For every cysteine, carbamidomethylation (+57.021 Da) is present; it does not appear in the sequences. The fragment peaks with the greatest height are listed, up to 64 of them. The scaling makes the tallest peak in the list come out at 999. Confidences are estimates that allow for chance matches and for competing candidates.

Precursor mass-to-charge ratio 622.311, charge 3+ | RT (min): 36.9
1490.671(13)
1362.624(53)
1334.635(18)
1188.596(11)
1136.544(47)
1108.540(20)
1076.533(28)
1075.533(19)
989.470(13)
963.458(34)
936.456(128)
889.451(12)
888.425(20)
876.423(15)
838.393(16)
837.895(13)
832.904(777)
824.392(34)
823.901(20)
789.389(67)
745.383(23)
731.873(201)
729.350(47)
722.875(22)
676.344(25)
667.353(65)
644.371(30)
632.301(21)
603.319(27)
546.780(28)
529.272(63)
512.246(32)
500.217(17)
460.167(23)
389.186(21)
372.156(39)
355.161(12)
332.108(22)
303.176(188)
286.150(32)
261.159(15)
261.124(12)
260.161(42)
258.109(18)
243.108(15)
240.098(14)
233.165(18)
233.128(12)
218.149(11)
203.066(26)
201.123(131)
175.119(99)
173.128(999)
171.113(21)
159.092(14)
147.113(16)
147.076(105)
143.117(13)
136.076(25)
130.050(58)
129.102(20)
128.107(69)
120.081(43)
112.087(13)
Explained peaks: 175.119 -> y1 +R, 303.176 -> y2 +Q, 529.272 -> y4 +PE, 676.344 -> y5 +F, 936.456 -> y7 +PY, 546.780 -> y8^2 +R, 603.319 -> y9^2 +L, 667.353 -> y10^2 +Q, 731.873 -> y11^2 +E, 789.389 -> y12^2 +D, 832.904 -> y13^2 +S, 889.451 -> y14^2 +I, 201.123 -> b2 +SI, 286.150 -> y2-17, 512.246 -> y4-17, 1075.533 -> y8-17, 722.875 -> y11-18^2, 823.901 -> y13-18^2, 824.392 -> y13-17^2, 173.128 -> a2, 260.161 -> a3, 203.066 -> internal-SD, 233.128 -> internal-PY-28, 240.098 -> internal-EQ-18, 258.109 -> internal-EQ, 261.124 -> internal-PY, 332.108 -> internal-SDE, 355.161 -> internal-PEQ, 460.167 -> internal-SDEQ, 112.087 -> imm R-17, 120.081 -> imm F, 136.076 -> imm Y
Leading candidate: SISDEQLRPYFPEQR [very strong]
Modifications: none | Theoretical neutral mass: 1863.9115 Da | Backbone bonds with an ion: 12 of 14 | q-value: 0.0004

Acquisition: Enzyme used for proteolysis: trypsin. Instrument and fragmentation method: Q Exactive, HCD.